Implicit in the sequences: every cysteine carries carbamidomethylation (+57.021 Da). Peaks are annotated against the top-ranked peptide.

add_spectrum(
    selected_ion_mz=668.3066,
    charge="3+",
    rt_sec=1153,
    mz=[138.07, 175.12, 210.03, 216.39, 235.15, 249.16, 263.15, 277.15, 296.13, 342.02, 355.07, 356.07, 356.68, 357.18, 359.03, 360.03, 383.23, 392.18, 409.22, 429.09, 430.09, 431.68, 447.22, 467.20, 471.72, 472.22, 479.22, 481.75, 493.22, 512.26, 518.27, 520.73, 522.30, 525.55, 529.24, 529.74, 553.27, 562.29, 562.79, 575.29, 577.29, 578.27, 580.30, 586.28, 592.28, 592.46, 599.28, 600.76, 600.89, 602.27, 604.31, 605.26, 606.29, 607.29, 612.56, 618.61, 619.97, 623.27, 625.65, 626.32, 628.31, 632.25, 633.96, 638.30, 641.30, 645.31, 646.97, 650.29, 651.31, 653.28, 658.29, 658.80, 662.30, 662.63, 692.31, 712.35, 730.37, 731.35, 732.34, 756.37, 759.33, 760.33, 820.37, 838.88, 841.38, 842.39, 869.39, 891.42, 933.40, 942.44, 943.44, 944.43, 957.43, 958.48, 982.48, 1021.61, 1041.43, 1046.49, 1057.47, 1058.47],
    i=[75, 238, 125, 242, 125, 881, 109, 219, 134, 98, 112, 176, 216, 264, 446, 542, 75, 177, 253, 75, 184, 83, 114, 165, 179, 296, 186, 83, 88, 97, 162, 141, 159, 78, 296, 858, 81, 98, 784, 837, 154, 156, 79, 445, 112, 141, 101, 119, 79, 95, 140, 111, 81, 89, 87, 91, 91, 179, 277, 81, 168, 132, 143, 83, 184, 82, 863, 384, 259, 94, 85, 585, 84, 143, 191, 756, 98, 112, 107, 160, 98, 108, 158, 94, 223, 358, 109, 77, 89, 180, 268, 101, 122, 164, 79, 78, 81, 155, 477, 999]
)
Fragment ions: 175.12 -> y(1)+; 692.31 -> y(6)+; 820.37 -> y(7)+; 957.43 -> y(8)+; 479.22 -> y(8)++; 628.31 -> y(11)++; 431.68 -> b(7)++; 933.40 -> b(8)+; 467.20 -> b(8)++; 1046.49 -> b(9)+; 592.28 -> b(10)++; 756.37 -> y(7)-CH4SO+; 447.22 -> y(8)-CH4SO++; 646.97 -> p-CH4SO+++; 662.30 -> p-H2O+++; 662.63 -> p-NH3+++
Leading candidate: HLNS(fo)HMNALHQGM(ox)QANR
Confidence in the match: 20%
Not ruled out: (fo)-HLNSHMNALHQGM(ox)QANR - 15%
These differ only in where the modification sits.
Neutral mass: 2001.898 Da

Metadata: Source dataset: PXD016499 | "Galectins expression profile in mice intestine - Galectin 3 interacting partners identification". Source organism: Mus musculus. Experimental condition: strain: C57BL/6; material: jejunum enterocytes. Cleaved with trypsin. The fragments were produced by HCD.